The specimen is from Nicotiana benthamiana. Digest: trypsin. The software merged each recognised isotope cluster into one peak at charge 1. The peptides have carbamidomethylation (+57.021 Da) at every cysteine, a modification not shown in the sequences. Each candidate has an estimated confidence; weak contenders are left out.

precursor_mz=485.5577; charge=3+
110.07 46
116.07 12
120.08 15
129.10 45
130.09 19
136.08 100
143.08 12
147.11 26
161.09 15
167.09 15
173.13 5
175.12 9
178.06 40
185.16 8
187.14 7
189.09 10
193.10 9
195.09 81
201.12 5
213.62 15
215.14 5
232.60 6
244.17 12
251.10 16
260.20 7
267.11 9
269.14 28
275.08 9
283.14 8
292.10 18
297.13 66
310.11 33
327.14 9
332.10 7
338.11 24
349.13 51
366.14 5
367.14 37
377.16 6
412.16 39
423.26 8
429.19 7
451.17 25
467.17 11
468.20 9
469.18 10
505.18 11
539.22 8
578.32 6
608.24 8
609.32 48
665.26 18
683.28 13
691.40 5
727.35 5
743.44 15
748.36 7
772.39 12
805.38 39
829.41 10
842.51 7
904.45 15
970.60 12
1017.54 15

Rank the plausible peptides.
{"HEQSGSGYGEYIK": 0.99}

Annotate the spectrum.
147.11: y_1 +K; 260.20: y_2 +I; 423.26: y_3 +Y; 609.32: y_5 +GE; 772.39: y_6 +Y; 829.41: y_7 +G; 267.11: b_2 +HE; 539.22: b_5 +QSG; 683.28: b_7 +SG; 129.10: y_1-18; 130.09: y_1-17; 377.16: b_3-18; 232.60: b_4-18^2; 608.24: b_6-18; 665.26: b_7-18; 110.07: Imm-H; 136.08: Imm-Y

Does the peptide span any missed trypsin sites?
Missed cleavages: none.